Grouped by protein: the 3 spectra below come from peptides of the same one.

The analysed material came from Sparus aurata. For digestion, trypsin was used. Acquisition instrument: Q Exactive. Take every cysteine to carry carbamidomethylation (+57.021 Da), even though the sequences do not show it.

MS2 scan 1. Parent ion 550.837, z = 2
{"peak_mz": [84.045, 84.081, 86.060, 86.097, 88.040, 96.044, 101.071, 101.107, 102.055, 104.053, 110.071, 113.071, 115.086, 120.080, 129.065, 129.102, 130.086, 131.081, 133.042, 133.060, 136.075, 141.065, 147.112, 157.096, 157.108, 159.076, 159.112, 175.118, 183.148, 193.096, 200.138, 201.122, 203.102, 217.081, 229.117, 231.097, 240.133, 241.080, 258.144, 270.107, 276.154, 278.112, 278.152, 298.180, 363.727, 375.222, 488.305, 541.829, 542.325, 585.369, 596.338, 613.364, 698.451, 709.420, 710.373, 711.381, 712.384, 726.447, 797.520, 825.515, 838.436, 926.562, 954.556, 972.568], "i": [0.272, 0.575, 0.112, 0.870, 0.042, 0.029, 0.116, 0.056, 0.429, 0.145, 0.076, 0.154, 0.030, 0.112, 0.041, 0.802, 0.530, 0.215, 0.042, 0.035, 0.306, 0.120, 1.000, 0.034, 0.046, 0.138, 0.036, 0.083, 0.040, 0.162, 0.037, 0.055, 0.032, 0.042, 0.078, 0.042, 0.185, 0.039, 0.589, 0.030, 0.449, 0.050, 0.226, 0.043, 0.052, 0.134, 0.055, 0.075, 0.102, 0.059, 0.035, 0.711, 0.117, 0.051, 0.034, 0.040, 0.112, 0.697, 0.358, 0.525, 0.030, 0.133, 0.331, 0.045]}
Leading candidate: RLLTEIVEK
Est. probability: 99%
Peak identities: 147.112 y1, 276.154 y2, 375.222 y3, 488.305 y4, 613.364 b5, 726.447 b6, 363.727 b6++, 825.515 b7, 954.556 b8, 129.102 y1-H2O, 130.086 y1-NH3, 258.144 y2-H2O, 596.338 b5-NH3, 298.180 b5-H2O++, 709.420 b6-NH3, 585.369 a5, 698.451 a6, 797.520 a7, 926.562 a8, 541.829 precursor-H2O++, 542.325 precursor-NH3++, 201.122 internal VE-CO, 203.102 internal TE-CO, 229.117 internal VE, 231.097 internal TE, 84.045 immonium E-H2O, 84.081 immonium K-NH3, 86.097 immonium L/I, 101.107 immonium K, 102.055 immonium E

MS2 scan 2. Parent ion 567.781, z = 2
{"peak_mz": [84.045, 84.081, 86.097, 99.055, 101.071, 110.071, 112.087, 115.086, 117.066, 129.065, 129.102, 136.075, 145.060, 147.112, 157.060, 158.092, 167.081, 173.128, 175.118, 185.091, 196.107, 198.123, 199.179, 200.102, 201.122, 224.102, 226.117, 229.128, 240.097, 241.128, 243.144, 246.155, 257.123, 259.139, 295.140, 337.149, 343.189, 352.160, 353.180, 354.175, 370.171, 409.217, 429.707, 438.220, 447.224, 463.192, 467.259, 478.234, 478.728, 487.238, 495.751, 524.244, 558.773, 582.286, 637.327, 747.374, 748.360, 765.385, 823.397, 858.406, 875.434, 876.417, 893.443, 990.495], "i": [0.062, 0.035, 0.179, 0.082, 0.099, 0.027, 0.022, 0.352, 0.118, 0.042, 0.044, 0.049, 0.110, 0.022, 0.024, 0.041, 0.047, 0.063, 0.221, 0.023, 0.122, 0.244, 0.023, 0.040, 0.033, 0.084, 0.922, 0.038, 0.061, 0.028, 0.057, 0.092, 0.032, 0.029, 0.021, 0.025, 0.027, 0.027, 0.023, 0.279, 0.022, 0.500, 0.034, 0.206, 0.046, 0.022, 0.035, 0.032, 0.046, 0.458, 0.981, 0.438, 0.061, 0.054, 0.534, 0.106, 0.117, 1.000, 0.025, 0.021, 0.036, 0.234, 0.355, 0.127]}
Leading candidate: GSPQQIDYAR
Est. probability: 99%
Peak identities: 175.118 y1, 246.155 y2, 409.217 y3, 524.244 y4, 637.327 y5, 765.385 y6, 893.443 y7, 447.224 y7++, 990.495 y8, 495.751 y8++, 145.060 b2, 370.171 b4, 158.092 y1-NH3, 229.128 y2-NH3, 747.374 y6-H2O, 748.360 y6-NH3, 875.434 y7-H2O, 876.417 y7-NH3, 438.220 y7-H2O++, 487.238 y8-NH3++, 224.102 b3-H2O, 352.160 b4-H2O, 117.066 a2, 558.773 precursor-H2O++, 167.081 internal SP-H2O, 185.091 internal SP, 198.123 internal PQ-CO, 226.117 internal PQ, 257.123 internal QQ, 354.175 internal PQQ, 467.259 internal PQQI, 582.286 internal PQQID, 84.045 immonium Q-NH3, 86.097 immonium L/I, 101.071 immonium Q, 112.087 immonium R-NH3, 136.075 immonium Y

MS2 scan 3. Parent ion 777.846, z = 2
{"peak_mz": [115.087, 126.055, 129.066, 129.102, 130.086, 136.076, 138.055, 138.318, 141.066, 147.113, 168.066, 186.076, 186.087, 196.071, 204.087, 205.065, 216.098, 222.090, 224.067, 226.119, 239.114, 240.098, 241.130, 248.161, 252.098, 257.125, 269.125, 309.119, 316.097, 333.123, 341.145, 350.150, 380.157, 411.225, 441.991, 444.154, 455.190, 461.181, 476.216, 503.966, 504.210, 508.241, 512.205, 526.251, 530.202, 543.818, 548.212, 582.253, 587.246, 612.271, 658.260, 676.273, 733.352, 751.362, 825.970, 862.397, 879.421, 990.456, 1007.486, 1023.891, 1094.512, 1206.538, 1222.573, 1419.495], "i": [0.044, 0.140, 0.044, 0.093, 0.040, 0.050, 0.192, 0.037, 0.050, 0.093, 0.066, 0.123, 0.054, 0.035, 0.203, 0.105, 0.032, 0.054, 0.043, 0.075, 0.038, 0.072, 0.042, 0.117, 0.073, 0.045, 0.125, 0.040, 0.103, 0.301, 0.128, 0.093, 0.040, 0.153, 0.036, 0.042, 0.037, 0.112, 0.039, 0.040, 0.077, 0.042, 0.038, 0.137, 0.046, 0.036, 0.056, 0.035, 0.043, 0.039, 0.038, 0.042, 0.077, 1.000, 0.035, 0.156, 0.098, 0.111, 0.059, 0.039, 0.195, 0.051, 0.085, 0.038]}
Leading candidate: M[+15.9949]GQQSQQPQDYTK
Est. probability: 99%
Peak identities: 147.113 y1, 248.161 y2, 411.225 y3, 526.251 y4, 751.362 y6, 879.421 y7, 1007.486 y8, 1094.512 y9, 1222.573 y10, 205.065 b2, 333.123 b3, 461.181 b4, 548.212 b5, 676.273 b6, 129.102 y1-H2O, 130.086 y1-NH3, 508.241 y4-H2O, 733.352 y6-H2O, 862.397 y7-NH3, 990.456 y8-NH3, 141.066 b2-CH4SO, 269.125 b3-CH4SO, 316.097 b3-NH3, 444.154 b4-NH3, 530.202 b5-H2O, 612.271 b6-CH4SO, 658.260 b6-H2O, 186.087 internal GQ, 216.098 internal QS, 226.119 internal QP, 257.125 internal QQ, 341.145 internal PQD, 504.210 internal PQDY, 136.076 immonium Y

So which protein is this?
Far upstream element (FUSE) binding protein 1 (FUBP1, A0A671VBB2).

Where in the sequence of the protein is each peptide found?
RLLTEIVEK (177-185), GSPQQIDYAR (449-458), MGQQSQQPQDYTK (609-621).

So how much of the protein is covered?
32/696 residues (5%).